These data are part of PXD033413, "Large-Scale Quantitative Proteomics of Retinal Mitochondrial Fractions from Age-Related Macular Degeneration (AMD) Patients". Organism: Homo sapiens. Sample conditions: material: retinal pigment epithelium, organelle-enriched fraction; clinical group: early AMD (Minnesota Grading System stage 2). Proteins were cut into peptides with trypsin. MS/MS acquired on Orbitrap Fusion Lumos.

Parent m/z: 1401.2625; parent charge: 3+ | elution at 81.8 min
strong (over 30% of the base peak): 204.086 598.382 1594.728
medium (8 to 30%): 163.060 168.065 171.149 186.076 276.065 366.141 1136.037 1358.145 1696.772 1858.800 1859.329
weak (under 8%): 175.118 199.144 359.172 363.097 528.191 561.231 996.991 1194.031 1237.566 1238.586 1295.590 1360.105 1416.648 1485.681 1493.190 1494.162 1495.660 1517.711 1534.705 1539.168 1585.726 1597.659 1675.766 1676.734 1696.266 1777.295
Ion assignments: [(175.118, "y1 +R"), (598.382, "y5"), (199.144, "b2 +VV"), (359.172, "b3 +C[+57.0215]"), (561.231, "b5 +DS"), (171.149, "a2"), (168.065, "HexNAc-2H2O oxonium"), (186.076, "HexNAc-H2O oxonium"), (204.086, "HexNAc oxonium"), (366.141, "HexHexNAc oxonium"), (528.191, "Hex2HexNAc oxonium"), (1493.190, "Y0²⁺"), (1594.728, "Y1²⁺"), (1696.266, "Y2²⁺"), (1777.295, "Y3²⁺"), (276.065, "internal C[+57.0215]D"), (363.097, "internal C[+57.0215]DS"), (1696.772, "Y2²⁺ isotope")]
Plausible peptides:
1. VVC[+57.0215]DSLEDYDTLGTLC[+57.0215]N[+1216.4229]STEDGPIRR - 90%
Monoisotopic mass: 4200.7720 Da; Explained intensity: 72%; Cleavages seen: 5 of 25; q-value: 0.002; Protein: 5,6-dihydroxyindole-2-carboxylic acid oxidase (TYRP1, P17643); Species: Homo sapiens; Precursor neutral mass: 4200.766 Da